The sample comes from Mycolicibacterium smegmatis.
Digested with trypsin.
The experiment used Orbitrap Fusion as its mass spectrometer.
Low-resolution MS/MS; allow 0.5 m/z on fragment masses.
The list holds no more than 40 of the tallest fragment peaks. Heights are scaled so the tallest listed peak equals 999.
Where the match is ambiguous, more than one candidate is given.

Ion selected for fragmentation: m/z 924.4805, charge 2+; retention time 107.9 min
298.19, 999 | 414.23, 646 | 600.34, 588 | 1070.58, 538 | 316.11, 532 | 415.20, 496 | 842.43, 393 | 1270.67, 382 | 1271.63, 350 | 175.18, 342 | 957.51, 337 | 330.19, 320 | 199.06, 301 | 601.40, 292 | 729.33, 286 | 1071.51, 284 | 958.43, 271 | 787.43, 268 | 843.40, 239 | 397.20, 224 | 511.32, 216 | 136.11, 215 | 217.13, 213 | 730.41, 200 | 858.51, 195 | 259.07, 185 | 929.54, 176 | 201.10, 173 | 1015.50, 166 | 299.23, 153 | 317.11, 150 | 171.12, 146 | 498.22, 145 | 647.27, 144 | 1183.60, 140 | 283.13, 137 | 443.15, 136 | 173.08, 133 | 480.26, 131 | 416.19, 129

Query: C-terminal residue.
Arginine, R.

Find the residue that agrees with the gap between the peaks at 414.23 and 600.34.
The gap comes to 186.11. The residue that fits is tryptophan (W), residue mass 186.08.

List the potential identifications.
DTVVYSILDIEWPAAR
How sure: 99%

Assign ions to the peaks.
175.18,y1 +R
414.23,y4 +PAA
600.34,y5 +W
729.33,y6 +E
842.43,y7 +I
957.51,y8 +D
1070.58,y9 +L
1183.60,y10 +I
1270.67,y11 +S
217.13,b2 +DT
316.11,b3 +V
199.06,b2-H2O
298.19,b3-H2O
647.27,b6-H2O
397.20,b4-H2O or y4-NH3
136.11,imm Y
601.40,y5 iso1
843.40,y7 iso1
1071.51,y9 iso1
1271.63,y11 iso1

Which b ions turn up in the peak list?
b2 and b3.

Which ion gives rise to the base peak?
The signal at m/z 298.19 is annotated b3-H2O: the first 3 residues (DTV), charge 1+ after loss of water.